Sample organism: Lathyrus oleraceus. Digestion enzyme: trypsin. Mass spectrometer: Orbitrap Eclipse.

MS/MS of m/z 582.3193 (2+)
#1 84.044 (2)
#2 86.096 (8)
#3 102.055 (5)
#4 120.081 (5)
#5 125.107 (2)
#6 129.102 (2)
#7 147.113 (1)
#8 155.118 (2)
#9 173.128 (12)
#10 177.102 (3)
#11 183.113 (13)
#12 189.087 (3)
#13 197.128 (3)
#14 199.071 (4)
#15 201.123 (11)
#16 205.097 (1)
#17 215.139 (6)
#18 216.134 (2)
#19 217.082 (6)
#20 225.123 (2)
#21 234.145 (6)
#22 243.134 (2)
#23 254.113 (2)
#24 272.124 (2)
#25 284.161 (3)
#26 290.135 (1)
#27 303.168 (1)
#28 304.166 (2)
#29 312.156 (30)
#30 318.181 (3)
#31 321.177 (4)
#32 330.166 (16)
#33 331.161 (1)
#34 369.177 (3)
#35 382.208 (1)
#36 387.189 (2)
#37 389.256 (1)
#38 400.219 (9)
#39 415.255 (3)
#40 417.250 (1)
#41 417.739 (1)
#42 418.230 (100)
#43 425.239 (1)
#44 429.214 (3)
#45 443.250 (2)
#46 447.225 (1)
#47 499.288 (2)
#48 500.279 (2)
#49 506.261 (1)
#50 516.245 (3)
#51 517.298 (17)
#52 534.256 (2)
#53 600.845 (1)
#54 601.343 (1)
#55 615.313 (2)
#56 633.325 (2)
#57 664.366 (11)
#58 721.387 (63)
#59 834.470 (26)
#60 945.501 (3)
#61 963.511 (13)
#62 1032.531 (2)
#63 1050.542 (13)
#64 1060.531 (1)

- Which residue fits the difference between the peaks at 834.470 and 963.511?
  With a residue mass of 129.043, glutamate (E) matches the gap of 129.041.

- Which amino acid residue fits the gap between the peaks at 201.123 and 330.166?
  The gap equals 129.043 and corresponds to glutamate (E), which has a residue mass of 129.043.

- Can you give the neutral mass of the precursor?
  1162.624 Da; that is (m/z − 1.00728) times 2.

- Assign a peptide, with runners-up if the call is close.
  LSELGFVPSSK, 0.99

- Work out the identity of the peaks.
  84.044 E-H2O immonium
86.096 L/I immonium
102.055 E immonium
120.081 F immonium
129.102 y1-H2O
147.113 y1
173.128 a2
177.102 int GF-CO
183.113 b2-H2O
189.087 int SE-CO
197.128 int VP
199.071 int SE-H2O
201.123 b2
205.097 int GF
215.139 int EL-CO
216.134 y2-H2O
217.082 int SE
225.123 int EL-H2O
234.145 y2
243.134 int EL
254.113 int PSS-H2O
272.124 int PSS
284.161 int VPS
303.168 y3-H2O
304.166 int GFV
312.156 b3-H2O
318.181 int LGF
321.177 y3
330.166 b3
387.189 int SELG
400.219 y4-H2O
415.255 a4
417.250 int LGFV
417.739 y8++
418.230 y4
425.239 b4-H2O
443.250 b4
447.225 int ELGF
499.288 y5-H2O
517.298 y5
664.366 y6
721.387 y7
834.470 y8
945.501 y9-H2O
963.511 y9
1032.531 y10-H2O
1050.542 y10

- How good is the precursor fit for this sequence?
  Calculated m/z: 582.3190; error: +0.6 ppm.

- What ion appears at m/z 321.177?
  The ion at m/z 321.177 is y3, corresponding to the last 3 residues (SSK), charge 1+.

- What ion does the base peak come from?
  You are looking at y4 at m/z 418.230, which corresponds to the last 4 residues (PSSK), charge 1+.

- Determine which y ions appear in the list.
  y1, y2, y3, y4, y5, y6, y7, y8, y9 and y10.